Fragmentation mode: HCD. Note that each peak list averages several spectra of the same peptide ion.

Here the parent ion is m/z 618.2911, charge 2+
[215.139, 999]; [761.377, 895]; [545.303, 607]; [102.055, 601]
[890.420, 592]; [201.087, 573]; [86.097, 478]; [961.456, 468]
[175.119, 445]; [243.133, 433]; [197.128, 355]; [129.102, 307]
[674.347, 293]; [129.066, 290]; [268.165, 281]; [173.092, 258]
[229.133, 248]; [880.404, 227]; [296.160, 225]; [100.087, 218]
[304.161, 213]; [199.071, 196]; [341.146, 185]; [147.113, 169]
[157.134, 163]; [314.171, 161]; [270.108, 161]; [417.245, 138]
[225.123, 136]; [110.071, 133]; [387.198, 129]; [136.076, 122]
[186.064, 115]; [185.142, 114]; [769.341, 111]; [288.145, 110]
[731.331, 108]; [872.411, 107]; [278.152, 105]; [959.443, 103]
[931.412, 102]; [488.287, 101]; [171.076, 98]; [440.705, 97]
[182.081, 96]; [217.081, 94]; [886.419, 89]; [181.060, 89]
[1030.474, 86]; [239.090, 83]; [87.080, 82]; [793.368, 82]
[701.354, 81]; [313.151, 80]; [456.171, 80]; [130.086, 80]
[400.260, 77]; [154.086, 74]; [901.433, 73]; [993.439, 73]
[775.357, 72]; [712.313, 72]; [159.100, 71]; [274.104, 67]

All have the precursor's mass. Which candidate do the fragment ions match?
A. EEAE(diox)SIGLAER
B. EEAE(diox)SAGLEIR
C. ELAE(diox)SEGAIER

Answer: C
b and y ions matched: 4 for A, 2 for B and 10 for C.

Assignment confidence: 0.99
Identified fragments:
mz,ion
175.119,y1
304.161,y2
417.245,y3
488.287,y4
545.303,y5
674.347,y6
761.377,y7
993.439,y9
243.133,b2
314.171,b3
225.123,b2-H2O
296.160,b3-H2O
102.055,a1
215.139,a2
129.066,int(GA)
199.071,int(SE-H2O)
217.081,int(SE)
274.104,int(SEG)
86.097,imm L/I